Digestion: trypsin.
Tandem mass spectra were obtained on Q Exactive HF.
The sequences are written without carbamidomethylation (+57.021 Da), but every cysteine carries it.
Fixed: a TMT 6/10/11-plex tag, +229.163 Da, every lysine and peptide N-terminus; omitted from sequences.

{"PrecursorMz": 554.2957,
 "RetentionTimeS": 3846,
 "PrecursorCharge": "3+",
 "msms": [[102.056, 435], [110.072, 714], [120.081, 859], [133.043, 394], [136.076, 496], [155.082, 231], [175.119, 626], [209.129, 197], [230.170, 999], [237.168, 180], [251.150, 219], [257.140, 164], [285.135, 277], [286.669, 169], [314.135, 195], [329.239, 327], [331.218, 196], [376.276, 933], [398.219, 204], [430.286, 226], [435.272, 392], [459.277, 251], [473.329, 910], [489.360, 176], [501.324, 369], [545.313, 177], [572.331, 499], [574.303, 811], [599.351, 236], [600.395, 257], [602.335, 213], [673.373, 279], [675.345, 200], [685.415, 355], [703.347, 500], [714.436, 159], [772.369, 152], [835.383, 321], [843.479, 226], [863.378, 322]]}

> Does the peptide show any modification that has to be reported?
No, there is none to report.

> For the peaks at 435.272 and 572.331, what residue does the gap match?
The residue mass of histidine (H) is 137.059, which matches the gap of 137.059.

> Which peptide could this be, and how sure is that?
TQDECILHFLR [confident, 99%]

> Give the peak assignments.
102.056 imm E, 110.072 imm H, 120.081 imm F, 133.043 imm C(cam), 175.119 y1+, 230.170 intact tag, 286.669 y4++, 331.218 b1+, 398.219 internal-LHF, 435.272 y3+, 459.277 b2+, 572.331 y4+, 574.303 b3+, 685.415 y5+, 703.347 b4+, 835.383 a5+, 863.378 b5+

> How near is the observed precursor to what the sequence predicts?
The calculated m/z equals 554.2941; accordingly, the error equals +2.8 ppm.

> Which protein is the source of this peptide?
SWI/SNF complex subunit SMARCC1 (Smarcc1, P97496), residues 652 to 662; the same sequence is also encoded elsewhere (other genes: 1).